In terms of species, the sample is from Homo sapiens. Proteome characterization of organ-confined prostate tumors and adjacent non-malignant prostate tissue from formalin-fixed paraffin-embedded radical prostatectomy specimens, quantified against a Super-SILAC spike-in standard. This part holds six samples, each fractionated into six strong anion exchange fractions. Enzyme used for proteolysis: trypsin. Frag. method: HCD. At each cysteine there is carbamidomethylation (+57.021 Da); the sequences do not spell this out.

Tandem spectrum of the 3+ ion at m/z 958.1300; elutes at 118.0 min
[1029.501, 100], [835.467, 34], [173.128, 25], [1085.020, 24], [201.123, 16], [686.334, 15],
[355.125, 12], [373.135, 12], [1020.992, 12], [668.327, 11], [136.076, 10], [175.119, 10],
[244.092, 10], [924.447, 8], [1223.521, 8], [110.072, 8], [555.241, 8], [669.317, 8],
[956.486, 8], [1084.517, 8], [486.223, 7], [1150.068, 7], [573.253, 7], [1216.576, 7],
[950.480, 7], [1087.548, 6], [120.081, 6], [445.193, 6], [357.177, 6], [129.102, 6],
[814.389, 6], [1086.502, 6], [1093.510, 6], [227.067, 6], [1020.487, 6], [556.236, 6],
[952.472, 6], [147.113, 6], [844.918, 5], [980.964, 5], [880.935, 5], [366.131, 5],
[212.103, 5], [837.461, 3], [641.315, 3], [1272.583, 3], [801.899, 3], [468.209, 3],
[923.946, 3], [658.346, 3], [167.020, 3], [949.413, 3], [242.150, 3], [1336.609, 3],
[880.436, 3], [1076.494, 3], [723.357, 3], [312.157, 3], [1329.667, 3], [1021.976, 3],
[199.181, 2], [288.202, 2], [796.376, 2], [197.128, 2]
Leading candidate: SIEDQLQPNSASGSGALEHDPSSIYLR selected as M+1
How sure: high, 90%
Alternative assignments: nothing close
Modified residues: none | Elemental formula: C121H191N35O46 | Theoretical neutral mass: 2870.3682 Da | Protein match: HEAT repeat-containing protein 5B (HEATR5B, Q9P2D3)
Peaks accounted for: 110.072 is immonium H, 136.076 is immonium Y, 173.128 is a2, 175.119 is y1, 201.123 is b2, 212.103 is int. PN, 242.150 is int. QL, 244.092 is int. DQ, 288.202 is y2, 312.157 is b3-H2O, 355.125 is int. EDQ-H2O, 357.177 is int. DQL, 373.135 is int. EDQ, 445.193 is b4, 555.241 is b5-H2O, 556.236 is b5-NH3, 573.253 is b5, 668.327 is b6-H2O, 669.317 is b6-NH3, 686.334 is b6, 796.376 is b7-H2O, 814.389 is b7, 835.467 is y7, 844.918 is y16++, 880.436 is y17++, 880.935 is y17++ isotope, 923.946 is y18++, 924.447 is y18++ isotope, 950.480 is y8, 980.964 is y19++, 1020.487 is y20-H2O++, 1020.992 is y20-NH3++, 1029.501 is y20++, 1084.517 is y21-H2O++, 1085.020 is y21-NH3++, 1087.548 is y9, 1093.510 is y21++, 1150.068 is y22++, 1216.576 is y10, 1329.667 is y11